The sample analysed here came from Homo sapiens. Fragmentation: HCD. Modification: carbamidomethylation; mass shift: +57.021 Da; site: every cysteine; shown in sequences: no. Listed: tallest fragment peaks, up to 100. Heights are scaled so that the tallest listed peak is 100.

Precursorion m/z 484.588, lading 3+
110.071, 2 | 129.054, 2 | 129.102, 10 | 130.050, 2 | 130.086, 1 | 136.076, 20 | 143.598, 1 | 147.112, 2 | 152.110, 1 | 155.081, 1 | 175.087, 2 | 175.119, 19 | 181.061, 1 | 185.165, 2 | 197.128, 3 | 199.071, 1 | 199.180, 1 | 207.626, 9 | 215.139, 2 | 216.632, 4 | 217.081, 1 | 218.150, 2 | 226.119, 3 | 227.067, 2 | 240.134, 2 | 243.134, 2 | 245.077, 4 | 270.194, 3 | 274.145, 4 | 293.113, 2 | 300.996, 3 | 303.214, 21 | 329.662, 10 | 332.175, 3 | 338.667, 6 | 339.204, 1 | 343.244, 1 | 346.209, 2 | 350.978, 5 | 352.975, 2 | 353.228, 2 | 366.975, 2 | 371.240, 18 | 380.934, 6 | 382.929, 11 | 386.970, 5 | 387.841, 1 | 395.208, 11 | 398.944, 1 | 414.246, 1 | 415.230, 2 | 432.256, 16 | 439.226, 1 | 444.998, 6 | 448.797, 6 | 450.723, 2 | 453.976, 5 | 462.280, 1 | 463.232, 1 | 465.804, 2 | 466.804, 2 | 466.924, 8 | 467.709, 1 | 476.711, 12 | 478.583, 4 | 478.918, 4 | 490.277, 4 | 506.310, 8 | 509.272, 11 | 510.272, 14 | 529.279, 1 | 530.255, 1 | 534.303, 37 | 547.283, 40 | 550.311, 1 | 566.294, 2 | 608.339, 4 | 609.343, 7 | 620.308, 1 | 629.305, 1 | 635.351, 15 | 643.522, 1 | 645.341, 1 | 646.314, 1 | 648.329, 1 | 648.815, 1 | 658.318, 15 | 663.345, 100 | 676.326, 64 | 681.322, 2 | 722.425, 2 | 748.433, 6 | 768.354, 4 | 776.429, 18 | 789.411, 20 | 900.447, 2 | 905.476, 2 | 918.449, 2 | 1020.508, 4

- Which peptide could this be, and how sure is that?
  RLTYEIEDEKR
Confidence in the match: secure

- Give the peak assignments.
  136.076 (imm Y), 143.598 (y2-NH3++), 152.110 (y2++), 175.119 (y1), 197.128 (LT-H2O internal), 207.626 (y3-H2O++), 215.139 (LT internal), 216.632 (y3++), 217.081 (ED-CO internal), 227.067 (ED-H2O internal), 243.134 (EI internal), 245.077 (ED internal), 270.194 (b2), 274.145 (y4++), 293.113 (YE internal), 303.214 (y2), 329.662 (y5-H2O++), 332.175 (b5++), 338.667 (y5++), 343.244 (a3), 353.228 (b3-H2O), 371.240 (b3), 395.208 (y6++), 414.246 (y3-H2O), 415.230 (y3-NH3), 432.256 (y3), 450.723 (y7-H2O++), 478.583 (p-H2O+++), 478.918 (p-H2O+++ 13C), 506.310 (a4), 530.255 (y4-NH3), 534.303 (b4), 547.283 (y4), 635.351 (a5), 645.341 (b5-H2O), 646.314 (b5-NH3), 648.329 (y10++), 658.318 (y5-H2O), 663.345 (b5), 676.326 (y5), 748.433 (a6), 776.429 (b6), 789.411 (y6), 900.447 (y7-H2O), 905.476 (b7), 918.449 (y7), 1020.508 (b8)